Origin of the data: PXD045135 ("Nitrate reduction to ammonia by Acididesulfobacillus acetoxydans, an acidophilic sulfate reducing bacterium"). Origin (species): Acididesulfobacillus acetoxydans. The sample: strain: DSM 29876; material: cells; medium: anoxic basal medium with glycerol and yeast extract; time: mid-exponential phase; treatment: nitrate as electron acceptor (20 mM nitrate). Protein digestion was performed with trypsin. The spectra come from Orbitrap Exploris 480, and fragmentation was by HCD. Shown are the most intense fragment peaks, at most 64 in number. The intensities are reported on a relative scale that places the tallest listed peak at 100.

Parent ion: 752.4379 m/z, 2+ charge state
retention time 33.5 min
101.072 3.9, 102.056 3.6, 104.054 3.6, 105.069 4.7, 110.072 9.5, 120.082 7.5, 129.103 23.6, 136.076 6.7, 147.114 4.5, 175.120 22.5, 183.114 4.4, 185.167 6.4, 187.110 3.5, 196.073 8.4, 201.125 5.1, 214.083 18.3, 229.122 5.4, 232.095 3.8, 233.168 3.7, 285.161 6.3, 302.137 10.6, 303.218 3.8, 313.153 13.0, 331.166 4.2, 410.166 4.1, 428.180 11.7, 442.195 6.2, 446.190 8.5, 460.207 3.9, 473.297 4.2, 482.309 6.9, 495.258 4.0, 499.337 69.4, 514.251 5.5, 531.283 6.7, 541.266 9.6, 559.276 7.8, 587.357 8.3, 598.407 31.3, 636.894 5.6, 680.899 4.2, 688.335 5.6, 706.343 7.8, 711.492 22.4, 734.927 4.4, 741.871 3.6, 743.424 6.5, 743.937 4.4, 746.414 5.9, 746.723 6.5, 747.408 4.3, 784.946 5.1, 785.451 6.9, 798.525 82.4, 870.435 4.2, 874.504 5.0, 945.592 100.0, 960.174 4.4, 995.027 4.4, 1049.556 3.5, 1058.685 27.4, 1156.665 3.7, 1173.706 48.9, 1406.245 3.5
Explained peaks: [(175.12, "y1"), (303.22, "y2"), (499.34, "y4"), (598.41, "y5"), (711.49, "y6"), (798.53, "y7"), (945.59, "y8"), (473.30, "y8++"), (1058.69, "y9"), (1173.71, "y10"), (587.36, "y10++"), (636.89, "y11++"), (232.10, "b3"), (331.17, "b4"), (446.19, "b5"), (559.28, "b6"), (706.34, "b7"), (482.31, "y4-NH3"), (214.08, "b3-H2O"), (313.15, "b4-H2O"), (428.18, "b5-H2O"), (541.27, "b6-H2O"), (688.34, "b7-H2O"), (531.28, "a6"), (743.42, "prec-H2O++"), (183.11, "internal SL-H2O"), (187.11, "internal SV"), (201.13, "internal SL"), (229.12, "internal DL"), (302.14, "internal SVD"), (120.08, "imm. F")]
Best hit: GSSVDLFSLVPVKR [secure]
Formula: C68H114N18O20; Calculated monoisotopic mass: 1502.8457 Da; Mass error: +10.3 ppm; Intensity explained: 76%; Bond coverage: 10 of 13; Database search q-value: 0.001; Protein: succinate dehydrogenase (DEACI_2530, A0A8S0X5Q6); Termini: one end was not made by the enzyme; Order taken from the database: G1-S3, P11-V12